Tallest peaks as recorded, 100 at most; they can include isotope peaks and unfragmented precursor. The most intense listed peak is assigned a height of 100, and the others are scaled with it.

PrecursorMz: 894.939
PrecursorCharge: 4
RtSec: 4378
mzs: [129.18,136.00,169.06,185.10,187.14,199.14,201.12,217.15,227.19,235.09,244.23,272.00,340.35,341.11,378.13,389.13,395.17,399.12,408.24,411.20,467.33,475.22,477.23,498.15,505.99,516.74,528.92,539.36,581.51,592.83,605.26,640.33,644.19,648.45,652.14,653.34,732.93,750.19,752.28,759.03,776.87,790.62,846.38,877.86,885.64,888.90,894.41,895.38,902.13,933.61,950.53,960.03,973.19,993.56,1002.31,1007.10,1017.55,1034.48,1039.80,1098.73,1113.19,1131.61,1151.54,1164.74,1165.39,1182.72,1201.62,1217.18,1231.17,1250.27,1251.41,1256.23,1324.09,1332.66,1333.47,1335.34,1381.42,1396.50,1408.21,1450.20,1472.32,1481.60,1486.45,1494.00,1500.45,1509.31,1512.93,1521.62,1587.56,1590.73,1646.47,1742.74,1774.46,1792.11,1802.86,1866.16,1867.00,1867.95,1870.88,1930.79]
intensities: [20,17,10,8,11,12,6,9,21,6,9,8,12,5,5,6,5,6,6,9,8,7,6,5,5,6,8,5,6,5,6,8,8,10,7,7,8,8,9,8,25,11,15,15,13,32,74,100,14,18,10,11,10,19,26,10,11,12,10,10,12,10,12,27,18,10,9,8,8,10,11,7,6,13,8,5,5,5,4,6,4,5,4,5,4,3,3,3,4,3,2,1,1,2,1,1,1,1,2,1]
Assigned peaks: 272.00 y2 +PR | 539.36 y5 +PIG | 752.28 y7 +VN | 648.45 y11++ | 1866.16 y16 | 933.61 y16++ | 1002.31 y17++ +H | 1164.74 y20++ +PEV | 776.87 y20+++ | 227.19 b2 +LL | 340.35 b3 +L | 411.20 b4 +A | 498.15 b5 +S | 408.24 b8++ +TSE | 581.51 b6-H2O | 960.03 b18-H2O++ | 199.14 a2 | 136.00 immonium Y | 1867.00 y16 isotope
Peptide matches:
#1 LLLASTSEVYGDPEVHPQSEEYWGHVNPIGPR, probability 99%
Elemental formula: C161H238N42O51 | Intensity explained: 22% | Backbone bonds with an ion: 12 of 31 | Observed mass: 3575.727 Da | Order taken from the database: T6-E8, V9-D12, P13-V15, P17-E21, Y22-H25, V26-N27, P28-G30, P31-R32

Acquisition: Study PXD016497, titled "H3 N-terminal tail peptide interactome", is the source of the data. Taxonomy: Xenopus laevis. Conditions of this sample: material: egg extract; extract: biotinylated H3.3 N-terminal tail peptide pull-down, streptavidin beads. The digesting enzyme was trypsin. Which instrument and fragmentation? Orbitrap Fusion and HCD. Fragments were measured at unit resolution, so match them within 0.5 m/z.